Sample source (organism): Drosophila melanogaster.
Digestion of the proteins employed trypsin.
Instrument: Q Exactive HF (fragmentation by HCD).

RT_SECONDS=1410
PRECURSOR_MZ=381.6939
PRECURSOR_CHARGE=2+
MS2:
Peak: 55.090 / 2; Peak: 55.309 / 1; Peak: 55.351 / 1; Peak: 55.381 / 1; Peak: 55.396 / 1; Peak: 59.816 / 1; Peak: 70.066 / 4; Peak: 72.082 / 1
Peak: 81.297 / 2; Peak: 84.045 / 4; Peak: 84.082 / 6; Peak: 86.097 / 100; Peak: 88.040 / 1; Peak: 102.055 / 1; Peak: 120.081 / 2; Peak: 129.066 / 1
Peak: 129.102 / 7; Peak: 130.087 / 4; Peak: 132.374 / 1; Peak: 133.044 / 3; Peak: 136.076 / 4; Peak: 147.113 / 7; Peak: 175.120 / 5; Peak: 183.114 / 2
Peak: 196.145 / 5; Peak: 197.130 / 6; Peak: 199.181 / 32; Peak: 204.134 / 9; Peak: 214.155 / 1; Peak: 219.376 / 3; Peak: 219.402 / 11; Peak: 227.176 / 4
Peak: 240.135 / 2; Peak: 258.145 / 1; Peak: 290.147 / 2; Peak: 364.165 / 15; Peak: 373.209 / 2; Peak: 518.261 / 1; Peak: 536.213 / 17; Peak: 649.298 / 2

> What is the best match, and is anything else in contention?
  LLGDC[+57.0215]GK	0.98

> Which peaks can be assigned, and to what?
| m/z | ion |
|---|---|
| 147.11 | y1 |
| 204.13 | y2 |
| 364.17 | y3 |
| 536.21 | y5 |
| 649.30 | y6 |
| 227.18 | b2 |
| 129.10 | y1-H2O |
| 130.09 | y1-NH3 |
| 199.18 | a2 |
| 84.08 | imm. K-NH3 |
| 86.10 | imm. L/I |
| 88.04 | imm. D |
| 133.04 | imm. C(cam) |

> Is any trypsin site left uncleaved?
None.

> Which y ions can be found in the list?
y1, y2, y3, y5 and y6.

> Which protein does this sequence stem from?
Large ribosomal subunit protein mL44 (mRpL44, Q7K141), residues 263 to 269.

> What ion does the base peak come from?
m/z 86.097 = imm. L/I; the immonium ion of leucine or isoleucine.